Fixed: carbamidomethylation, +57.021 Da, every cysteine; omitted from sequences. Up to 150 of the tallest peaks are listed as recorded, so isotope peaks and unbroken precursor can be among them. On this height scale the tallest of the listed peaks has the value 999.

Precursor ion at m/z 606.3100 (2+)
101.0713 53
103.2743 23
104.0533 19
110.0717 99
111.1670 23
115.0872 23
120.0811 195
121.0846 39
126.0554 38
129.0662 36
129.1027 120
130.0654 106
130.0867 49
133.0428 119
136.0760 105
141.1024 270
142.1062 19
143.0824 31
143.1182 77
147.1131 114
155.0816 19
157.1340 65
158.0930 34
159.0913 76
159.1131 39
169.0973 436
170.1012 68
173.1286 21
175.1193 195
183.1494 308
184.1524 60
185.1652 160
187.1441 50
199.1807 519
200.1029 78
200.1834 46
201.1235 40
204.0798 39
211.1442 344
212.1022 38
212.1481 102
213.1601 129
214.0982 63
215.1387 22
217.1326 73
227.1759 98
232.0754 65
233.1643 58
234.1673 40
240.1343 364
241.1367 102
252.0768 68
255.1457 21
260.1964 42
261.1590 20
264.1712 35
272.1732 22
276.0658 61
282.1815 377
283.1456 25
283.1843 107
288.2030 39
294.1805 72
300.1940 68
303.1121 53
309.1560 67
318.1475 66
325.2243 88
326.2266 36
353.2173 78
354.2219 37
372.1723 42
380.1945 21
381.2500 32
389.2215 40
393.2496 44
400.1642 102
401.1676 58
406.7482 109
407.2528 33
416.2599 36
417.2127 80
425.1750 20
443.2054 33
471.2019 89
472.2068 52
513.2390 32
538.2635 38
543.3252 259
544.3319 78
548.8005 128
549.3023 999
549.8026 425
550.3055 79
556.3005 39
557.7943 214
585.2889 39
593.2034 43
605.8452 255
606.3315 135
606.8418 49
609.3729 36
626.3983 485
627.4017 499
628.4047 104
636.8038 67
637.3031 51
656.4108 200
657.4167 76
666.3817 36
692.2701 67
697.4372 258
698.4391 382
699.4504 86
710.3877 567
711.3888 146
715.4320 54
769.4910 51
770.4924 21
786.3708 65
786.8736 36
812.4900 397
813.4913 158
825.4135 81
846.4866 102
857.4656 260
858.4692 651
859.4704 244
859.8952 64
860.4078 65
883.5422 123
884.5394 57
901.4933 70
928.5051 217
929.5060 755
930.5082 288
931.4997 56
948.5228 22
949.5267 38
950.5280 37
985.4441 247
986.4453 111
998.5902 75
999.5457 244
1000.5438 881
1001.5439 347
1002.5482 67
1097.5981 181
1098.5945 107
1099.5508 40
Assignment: IICDPGYVFK, probability 0.90
Formula: C57H86N12O15S; Share of listed intensity explained: 14%; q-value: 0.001; Order taken from the database: P5-Y7
Marked peaks: 710.3877 [y6] | 199.1807 [a2] | 985.4441 [y8] | 120.0811 [F immonium] | 711.3888 [y6 isotope] | 129.1027 [y1-18] | 133.0428 [C(cam) immonium] | 147.1131 [y1] | 986.4453 [y8 isotope] | 136.0760 [Y immonium] | 227.1759 [b2] | 825.4135 [y7] | 294.1805 [y2] | 130.0867 [y1-17] | 200.1834 [a2 isotope] | 393.2496 [y3] | 121.0846 [F immonium isotope]

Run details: Recorded for this sample: organism: Gallus gallus; fraction: high-pH fraction 7. The protease used was trypsin. Fragment spectra were generated by HCD and measured on Q Exactive.